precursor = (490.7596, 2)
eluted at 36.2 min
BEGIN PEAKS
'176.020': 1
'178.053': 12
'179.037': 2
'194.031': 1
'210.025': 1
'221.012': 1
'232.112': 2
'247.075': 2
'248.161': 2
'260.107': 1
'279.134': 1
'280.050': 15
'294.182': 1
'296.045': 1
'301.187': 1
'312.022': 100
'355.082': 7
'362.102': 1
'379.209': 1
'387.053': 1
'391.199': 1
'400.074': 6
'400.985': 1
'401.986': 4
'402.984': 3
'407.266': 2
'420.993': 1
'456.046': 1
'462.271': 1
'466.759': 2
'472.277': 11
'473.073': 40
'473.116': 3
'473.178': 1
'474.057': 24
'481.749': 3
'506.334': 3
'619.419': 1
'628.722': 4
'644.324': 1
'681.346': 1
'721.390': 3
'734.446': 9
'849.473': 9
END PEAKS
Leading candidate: MDDIVLFK
Probability correct: 0.90
Theoretical neutral mass: 979.5049 Da
Matched intensity: 10%
Bonds covered: 6 of 7
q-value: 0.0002
Protein match: Chaperone protein ClpB (clpB, Q99VB5)
Position in protein: 763-770
Protein's organism: Staphylococcus aureus
Order not fixed by the main ion series: F7-K8
Fragment annotation: y2 294.182; y3 407.266; y4 506.334; y5 619.419; y6 734.446; y7 849.473; b2 247.075; b3 362.102

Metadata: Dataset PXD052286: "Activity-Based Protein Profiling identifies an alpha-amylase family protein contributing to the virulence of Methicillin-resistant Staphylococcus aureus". The sample comes from Staphylococcus aureus. Protease: trypsin. Peptides were fragmented with CID and the spectra were recorded on LTQ Orbitrap.